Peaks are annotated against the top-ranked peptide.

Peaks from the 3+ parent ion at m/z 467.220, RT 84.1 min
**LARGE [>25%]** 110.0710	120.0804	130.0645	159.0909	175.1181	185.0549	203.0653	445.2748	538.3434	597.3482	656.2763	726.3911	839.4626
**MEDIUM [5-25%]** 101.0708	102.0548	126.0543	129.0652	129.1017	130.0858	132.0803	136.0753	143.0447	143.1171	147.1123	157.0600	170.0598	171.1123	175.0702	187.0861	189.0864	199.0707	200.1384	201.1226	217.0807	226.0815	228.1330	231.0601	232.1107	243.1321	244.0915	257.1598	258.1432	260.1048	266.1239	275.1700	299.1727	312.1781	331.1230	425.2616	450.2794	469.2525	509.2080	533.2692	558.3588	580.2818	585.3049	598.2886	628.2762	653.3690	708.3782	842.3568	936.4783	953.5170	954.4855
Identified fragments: 147.1123 [y1]; 450.2794 [y3]; 597.3482 [y4]; 726.3911 [y5]; 953.5170 [y7]; 585.3049 [y9^2]; 231.0601 [b2]; 129.1017 [y1-H2O]; 130.0858 [y1-NH3]; 708.3782 [y5-H2O]; 533.2692 [y8-NH3^2]; 203.0653 [a2]; 331.1230 [internal-SEN]; 580.2818 [internal-EFFR]; 102.0548 [imm E]; 120.0804 [imm F]
Peptide: DDSENLEFFRK
Conf.: 0.99
PTMs: none; Monoisotopic mass: 1398.6416 Da; Matched intensity: 30%; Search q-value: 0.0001; Measured neutral mass: 1398.638 Da; Order not fixed by the main ion series: S3-E4, N5-L6, F9-R10

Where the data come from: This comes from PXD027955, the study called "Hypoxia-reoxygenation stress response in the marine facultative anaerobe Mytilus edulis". Source organism: Mytilus edulis. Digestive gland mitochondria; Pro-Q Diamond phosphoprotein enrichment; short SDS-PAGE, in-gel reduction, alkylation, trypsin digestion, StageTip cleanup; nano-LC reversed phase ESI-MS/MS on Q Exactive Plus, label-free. Recorded for this sample: material: digestive gland mitochondria; extract: phosphoprotein enrichment; treatment: hypoxia-reoxygenation (10 min anoxia, 15 min reoxygenation). Peptides were generated by digestion with trypsin.